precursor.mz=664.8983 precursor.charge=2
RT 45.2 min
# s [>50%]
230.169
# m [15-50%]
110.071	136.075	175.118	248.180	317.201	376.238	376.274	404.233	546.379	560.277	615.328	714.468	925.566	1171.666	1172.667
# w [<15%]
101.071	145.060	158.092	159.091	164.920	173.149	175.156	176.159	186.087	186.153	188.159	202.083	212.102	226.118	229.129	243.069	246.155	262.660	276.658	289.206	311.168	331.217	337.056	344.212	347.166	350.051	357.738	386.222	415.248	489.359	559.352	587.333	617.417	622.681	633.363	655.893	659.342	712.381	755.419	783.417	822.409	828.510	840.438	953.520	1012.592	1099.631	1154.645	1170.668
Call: [+229.1629]-SSPNPAGIK[+229.1629]
How sure: 0.99
Lower-ranked matches: none
Mods: a TMT 6/10/11-plex tag on the N-terminus and a TMT 6/10/11-plex tag on K9
Precursor mass error: -3.4 ppm
Bond coverage: 8 of 8
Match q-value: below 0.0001
Order not shown by the fragments: none
Fragment annotation: 212.102 is int PN | 226.118 is int PAG | 230.169 is whole tag | 289.206 is a1 | 317.201 is b1 | 357.738 is y5²⁺ | 376.238 is a2 | 376.274 is y1 | 386.222 is b2-H2O | 404.233 is b2 | 489.359 is y2 | 546.379 is y3 | 587.333 is a4 | 615.328 is b4 | 617.417 is y4 | 655.893 is precursor-H2O²⁺ | 712.381 is b5 | 714.468 is y5 | 755.419 is a6 | 783.417 is b6 | 828.510 is y6 | 840.438 is b7 | 925.566 is y7 | 953.520 is b8 | 1012.592 is y8

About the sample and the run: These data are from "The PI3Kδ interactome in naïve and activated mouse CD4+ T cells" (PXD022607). Organism: Mus musculus. Recorded for this sample: material: CD4+ T cell blasts; extract: streptavidin affinity purification; mixed: p110δ-AviTag vs control pull-down, unstimulated vs TCR-stimulated. The peptides result from digestion with trypsin. Acquired on Q Exactive Plus with HCD.